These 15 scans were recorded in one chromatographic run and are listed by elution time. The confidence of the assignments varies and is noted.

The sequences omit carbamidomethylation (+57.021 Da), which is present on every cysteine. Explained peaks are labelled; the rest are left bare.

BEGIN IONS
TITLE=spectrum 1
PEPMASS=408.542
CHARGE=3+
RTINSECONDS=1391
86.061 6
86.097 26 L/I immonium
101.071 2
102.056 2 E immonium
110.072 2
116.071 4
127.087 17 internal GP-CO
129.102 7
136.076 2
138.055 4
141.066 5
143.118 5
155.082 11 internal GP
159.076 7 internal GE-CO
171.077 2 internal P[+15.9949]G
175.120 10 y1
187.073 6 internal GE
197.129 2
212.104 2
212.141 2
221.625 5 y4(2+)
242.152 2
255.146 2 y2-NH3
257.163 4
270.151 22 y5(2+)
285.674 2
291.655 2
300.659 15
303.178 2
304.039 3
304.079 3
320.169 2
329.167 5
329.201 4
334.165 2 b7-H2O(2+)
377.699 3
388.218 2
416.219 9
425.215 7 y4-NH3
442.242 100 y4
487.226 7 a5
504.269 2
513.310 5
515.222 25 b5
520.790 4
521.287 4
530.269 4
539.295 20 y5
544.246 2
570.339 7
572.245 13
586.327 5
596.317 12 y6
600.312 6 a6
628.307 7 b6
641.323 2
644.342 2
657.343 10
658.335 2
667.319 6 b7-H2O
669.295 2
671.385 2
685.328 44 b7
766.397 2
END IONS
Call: GDRGEIGPP[+15.9949]GPR
Assignment confidence: 40%

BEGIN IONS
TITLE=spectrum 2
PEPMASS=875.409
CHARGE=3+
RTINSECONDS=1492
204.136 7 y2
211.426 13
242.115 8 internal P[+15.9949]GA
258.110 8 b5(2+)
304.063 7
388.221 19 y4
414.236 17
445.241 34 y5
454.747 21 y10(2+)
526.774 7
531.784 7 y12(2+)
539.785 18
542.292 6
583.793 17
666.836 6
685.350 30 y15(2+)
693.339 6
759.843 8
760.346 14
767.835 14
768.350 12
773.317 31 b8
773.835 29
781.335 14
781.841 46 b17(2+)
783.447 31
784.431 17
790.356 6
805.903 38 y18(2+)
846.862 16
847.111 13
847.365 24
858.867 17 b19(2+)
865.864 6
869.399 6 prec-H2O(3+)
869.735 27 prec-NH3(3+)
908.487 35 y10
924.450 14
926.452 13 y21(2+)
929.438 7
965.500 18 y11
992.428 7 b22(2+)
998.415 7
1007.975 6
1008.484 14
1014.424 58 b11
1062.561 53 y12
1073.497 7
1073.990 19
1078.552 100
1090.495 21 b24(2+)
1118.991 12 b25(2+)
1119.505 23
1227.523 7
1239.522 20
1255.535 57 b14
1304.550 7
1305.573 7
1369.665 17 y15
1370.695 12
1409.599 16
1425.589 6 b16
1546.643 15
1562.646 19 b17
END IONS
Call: GDRGENGSP[+15.9949]GAP[+15.9949]GAP[+15.9949]GHPGPP[+15.9949]GPVGPSGK
Assignment confidence: 20%
Other contenders: GDRGENGSP[+15.9949]GAP[+15.9949]GAPGHP[+15.9949]GPP[+15.9949]GPVGPSGK - 15%
Localization is not certain.

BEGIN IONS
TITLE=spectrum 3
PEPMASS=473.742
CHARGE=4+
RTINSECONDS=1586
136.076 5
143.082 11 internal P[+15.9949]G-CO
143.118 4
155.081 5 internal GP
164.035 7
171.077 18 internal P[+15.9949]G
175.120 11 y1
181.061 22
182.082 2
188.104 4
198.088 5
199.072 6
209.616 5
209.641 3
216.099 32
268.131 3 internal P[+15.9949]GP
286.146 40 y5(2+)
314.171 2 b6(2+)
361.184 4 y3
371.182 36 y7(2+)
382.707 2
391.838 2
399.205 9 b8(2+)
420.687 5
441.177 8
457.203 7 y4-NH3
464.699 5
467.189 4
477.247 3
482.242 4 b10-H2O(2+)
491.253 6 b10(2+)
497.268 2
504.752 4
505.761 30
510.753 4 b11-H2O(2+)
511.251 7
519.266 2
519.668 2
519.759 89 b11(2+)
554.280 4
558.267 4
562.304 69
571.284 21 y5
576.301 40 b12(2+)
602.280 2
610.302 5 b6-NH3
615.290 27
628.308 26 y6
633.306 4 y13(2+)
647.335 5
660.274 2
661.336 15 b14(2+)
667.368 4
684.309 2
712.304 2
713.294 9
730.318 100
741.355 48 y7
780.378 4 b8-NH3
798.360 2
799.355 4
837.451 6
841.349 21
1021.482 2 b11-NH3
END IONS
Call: RGARGEP[+15.9949]GPSGLP[+15.9949]GPP[+15.9949]GER
Assignment confidence: 75%

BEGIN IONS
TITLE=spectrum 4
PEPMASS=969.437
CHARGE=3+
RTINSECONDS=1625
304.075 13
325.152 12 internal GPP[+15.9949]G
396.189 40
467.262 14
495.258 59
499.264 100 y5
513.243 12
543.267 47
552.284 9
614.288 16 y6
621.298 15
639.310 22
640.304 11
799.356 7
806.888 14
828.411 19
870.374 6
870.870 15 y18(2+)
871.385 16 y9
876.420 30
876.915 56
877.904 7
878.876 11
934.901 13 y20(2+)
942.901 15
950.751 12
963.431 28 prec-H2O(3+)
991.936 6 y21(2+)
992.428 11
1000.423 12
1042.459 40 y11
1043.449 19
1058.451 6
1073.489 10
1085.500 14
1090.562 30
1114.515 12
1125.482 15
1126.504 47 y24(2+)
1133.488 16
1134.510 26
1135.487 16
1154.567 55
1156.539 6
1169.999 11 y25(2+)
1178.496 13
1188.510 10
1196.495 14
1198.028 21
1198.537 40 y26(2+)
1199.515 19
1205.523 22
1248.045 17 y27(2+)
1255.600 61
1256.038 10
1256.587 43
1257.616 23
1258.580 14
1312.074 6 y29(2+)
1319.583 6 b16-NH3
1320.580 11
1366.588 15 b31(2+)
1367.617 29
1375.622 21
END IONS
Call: GP[+15.9949]P[+15.9949]GAVGSP[+15.9949]GVNGAP[+15.9949]GEAGRDGNP[+15.9949]GSDGPP[+15.9949]GR
Assignment confidence: 35%

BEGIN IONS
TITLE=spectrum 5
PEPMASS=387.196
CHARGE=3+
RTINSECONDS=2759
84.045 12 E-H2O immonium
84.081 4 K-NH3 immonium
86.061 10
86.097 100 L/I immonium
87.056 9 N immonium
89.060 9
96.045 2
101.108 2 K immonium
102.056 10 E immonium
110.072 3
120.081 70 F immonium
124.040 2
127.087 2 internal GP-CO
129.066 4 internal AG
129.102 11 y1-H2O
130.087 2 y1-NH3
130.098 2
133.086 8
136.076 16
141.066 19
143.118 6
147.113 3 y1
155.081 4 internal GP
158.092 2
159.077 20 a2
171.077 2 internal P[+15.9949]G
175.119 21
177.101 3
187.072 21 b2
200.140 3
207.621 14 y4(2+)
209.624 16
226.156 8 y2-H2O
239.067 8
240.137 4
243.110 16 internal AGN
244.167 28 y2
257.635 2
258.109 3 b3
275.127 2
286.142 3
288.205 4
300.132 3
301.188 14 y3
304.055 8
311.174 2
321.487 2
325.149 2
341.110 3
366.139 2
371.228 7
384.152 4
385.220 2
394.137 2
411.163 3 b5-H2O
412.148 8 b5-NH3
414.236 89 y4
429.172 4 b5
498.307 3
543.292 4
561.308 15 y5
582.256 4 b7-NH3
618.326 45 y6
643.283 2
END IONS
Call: GEAGNIGFP[+15.9949]GPK
Assignment confidence: 90%
Chemical formula: C51H78N14O17
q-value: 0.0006

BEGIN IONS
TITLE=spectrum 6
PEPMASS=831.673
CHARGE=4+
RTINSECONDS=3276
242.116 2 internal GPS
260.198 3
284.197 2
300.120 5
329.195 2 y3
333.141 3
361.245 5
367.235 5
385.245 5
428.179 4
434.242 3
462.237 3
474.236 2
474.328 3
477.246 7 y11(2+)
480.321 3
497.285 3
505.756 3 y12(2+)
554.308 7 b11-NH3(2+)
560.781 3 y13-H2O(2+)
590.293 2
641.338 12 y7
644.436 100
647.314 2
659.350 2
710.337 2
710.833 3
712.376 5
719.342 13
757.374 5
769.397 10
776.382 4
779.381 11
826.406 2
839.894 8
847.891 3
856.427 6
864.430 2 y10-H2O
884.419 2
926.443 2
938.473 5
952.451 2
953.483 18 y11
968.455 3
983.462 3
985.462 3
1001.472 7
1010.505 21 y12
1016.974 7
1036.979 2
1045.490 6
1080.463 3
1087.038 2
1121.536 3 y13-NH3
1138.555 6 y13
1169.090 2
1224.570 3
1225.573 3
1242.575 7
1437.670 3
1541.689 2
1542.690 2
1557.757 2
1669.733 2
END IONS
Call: GLKGHRGFTGLQ[+0.9840]GLPGPPGPSGDQGASGPAGPSGPR selected as M+1
Assignment confidence: 40%
Other contenders: GLKGHRGFTGLQGLPGPPGPSGDQGASGPAGPSGPR selected as M+2 - 10%; GLKGHRGFTGLQGLPGPPGPSGDQ[+0.9840]GASGPAGPSGPR selected as M+1 - 10%
Either deamidation, or the instrument picked a heavier isotope.

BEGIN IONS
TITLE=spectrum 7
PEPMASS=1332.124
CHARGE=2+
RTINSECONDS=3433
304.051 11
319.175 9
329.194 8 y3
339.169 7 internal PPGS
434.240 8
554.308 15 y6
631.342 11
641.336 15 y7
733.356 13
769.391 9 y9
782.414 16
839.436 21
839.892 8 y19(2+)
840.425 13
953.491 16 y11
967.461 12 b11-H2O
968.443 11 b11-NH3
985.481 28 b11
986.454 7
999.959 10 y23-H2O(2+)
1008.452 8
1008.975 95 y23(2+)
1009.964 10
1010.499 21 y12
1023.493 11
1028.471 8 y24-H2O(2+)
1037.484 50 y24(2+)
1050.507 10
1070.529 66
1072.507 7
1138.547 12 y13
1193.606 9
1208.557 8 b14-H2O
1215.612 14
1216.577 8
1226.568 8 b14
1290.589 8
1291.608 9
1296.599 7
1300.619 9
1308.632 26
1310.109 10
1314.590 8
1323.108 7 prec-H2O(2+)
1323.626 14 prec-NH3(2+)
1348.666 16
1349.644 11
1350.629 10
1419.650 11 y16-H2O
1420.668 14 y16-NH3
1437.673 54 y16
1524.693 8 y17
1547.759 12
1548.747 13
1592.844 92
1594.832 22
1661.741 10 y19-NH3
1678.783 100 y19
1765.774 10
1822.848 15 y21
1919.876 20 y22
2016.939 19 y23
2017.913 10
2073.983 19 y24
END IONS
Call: GFSGLQGPPGSPGSP[+15.9949]GEQGPSGASGPAGPR
Assignment confidence: 40%

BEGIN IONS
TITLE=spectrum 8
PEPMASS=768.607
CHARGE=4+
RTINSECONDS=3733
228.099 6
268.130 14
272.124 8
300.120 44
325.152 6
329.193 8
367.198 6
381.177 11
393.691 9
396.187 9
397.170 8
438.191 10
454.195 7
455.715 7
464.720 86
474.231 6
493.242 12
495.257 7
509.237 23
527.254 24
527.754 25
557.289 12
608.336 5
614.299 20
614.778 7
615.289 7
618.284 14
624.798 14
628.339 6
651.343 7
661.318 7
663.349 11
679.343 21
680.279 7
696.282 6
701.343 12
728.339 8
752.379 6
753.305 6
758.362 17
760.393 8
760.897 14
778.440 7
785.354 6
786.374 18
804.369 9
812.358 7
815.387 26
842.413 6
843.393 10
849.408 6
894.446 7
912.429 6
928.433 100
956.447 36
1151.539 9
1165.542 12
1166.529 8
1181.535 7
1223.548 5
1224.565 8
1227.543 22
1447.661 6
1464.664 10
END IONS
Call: unidentified

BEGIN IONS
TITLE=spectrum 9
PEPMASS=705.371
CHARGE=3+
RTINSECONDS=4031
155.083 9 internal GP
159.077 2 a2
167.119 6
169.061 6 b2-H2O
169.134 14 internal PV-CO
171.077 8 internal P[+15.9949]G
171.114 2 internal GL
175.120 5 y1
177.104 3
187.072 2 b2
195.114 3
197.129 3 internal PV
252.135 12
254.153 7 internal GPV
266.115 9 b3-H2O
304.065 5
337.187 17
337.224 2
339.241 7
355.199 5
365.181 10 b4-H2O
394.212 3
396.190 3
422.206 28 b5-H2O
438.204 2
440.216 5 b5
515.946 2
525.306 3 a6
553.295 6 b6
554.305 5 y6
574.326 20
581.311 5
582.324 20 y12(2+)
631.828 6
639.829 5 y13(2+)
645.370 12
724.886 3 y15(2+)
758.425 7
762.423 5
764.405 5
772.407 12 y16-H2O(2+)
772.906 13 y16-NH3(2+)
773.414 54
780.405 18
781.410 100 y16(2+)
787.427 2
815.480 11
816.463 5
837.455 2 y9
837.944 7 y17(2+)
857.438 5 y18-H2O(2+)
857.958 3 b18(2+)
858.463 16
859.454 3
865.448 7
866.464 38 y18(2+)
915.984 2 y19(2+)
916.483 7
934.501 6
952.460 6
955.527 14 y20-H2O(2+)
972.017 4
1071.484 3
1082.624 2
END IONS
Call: EGPVGLP[+15.9949]GIDGRP[+15.9949]GP[+15.9949]IGPAGPR
Assignment confidence: 70%

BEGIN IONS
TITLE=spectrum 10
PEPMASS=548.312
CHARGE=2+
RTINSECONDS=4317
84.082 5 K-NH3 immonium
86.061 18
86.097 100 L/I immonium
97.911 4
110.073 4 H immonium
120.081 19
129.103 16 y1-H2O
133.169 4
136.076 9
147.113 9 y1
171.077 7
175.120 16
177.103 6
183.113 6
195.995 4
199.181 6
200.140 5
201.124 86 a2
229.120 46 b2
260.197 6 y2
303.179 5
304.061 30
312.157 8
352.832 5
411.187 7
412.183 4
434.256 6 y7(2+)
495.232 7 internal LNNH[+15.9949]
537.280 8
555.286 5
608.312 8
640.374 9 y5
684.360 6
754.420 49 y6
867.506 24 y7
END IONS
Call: DLLNNH[+15.9949]ILK
Assignment confidence: 70%

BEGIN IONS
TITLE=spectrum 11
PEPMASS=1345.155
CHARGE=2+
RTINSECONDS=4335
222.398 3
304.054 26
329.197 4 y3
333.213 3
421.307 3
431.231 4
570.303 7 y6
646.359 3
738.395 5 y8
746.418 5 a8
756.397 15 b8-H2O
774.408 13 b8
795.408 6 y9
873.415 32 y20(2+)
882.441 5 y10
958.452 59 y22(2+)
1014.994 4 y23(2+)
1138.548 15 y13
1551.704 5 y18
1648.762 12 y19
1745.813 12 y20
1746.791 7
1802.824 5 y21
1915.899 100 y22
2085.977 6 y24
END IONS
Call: GFTGLQGLP[+15.9949]GPPGPSGDQGASGPAGPSGPR
Assignment confidence: 40%

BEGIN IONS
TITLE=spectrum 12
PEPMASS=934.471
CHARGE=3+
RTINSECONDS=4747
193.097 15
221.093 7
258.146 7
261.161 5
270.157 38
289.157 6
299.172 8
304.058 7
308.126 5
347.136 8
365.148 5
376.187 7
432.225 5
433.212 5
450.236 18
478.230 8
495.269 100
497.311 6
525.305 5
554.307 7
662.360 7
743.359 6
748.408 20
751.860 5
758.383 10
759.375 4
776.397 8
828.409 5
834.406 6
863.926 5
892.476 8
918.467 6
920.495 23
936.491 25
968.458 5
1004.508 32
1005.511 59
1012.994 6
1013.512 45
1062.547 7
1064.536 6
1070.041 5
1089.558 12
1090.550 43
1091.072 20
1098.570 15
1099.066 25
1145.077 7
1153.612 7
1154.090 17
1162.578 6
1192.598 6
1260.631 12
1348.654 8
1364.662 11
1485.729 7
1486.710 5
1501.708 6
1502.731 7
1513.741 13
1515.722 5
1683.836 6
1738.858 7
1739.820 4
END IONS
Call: none found

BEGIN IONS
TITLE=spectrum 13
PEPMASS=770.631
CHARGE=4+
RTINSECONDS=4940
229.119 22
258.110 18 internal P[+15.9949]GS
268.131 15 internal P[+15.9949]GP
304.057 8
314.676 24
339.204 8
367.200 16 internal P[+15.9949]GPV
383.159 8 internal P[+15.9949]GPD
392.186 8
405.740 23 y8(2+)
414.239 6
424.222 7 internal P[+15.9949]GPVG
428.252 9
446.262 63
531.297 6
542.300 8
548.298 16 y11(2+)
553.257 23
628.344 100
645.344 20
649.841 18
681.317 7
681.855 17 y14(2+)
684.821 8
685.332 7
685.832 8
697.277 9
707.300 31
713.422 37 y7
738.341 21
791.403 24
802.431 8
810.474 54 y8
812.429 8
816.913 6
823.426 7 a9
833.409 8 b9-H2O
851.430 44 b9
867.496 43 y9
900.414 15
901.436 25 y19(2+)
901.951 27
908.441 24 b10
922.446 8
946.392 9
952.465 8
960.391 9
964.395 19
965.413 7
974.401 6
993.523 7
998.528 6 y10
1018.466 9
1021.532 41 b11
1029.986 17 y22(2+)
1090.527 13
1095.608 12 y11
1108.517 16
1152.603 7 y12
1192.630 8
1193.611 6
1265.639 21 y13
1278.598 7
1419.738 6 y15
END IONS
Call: GIP[+15.9949]GPVGEQGLP[+15.9949]GSP[+15.9949]GPDGPP[+15.9949]GPMGPP[+15.9949]GLP[+15.9949]GLK
Assignment confidence: 30%

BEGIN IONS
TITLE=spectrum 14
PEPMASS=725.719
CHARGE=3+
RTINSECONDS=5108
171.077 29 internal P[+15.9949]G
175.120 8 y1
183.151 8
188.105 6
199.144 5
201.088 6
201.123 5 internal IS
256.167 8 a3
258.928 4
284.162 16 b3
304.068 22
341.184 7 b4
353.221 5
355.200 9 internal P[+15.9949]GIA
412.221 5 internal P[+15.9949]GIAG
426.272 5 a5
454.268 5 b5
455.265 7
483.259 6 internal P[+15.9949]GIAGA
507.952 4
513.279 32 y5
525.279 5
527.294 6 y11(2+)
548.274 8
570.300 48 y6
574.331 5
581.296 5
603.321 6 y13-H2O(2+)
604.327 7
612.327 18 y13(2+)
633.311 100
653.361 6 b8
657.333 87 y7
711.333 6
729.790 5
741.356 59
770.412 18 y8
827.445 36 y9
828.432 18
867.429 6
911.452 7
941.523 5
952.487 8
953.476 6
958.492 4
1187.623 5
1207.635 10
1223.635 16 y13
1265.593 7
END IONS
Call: GLP[+15.9949]GIAGALGEP[+15.9949]GP[+15.9949]LGISGPP[+15.9949]GAR
Assignment confidence: 70%

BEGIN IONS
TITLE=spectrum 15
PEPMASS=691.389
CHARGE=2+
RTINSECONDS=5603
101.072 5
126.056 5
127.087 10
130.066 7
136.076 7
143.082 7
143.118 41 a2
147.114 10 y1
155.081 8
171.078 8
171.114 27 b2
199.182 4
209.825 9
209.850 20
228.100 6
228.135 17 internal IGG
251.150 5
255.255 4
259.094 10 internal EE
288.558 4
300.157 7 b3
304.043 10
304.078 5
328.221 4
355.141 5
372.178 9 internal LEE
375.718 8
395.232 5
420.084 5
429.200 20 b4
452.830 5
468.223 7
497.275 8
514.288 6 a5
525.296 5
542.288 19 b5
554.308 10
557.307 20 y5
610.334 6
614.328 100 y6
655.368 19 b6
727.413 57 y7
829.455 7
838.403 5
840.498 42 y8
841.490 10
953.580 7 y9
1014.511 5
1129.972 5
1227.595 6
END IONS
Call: GLEELLIGGSH[+15.9949]LK
Assignment confidence: 65%

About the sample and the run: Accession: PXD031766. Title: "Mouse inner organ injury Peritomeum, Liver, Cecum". Derived from Mus musculus. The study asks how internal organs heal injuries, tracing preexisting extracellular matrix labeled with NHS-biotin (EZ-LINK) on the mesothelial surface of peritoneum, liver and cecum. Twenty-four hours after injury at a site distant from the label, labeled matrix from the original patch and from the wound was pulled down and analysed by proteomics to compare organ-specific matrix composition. Recorded for this sample: strain: C57BL/6J; genotype: wild type; material: peritoneum; site: original labeled patch; treatment: surface matrix labeling with NHS-biotin and distant injury; time: 24 hours post injury; extract: streptavidin pulldown of biotin-labeled matrix. The digestion used trypsin. The peptide ions were fragmented by HCD; the mass spectrometer was Q Exactive HF.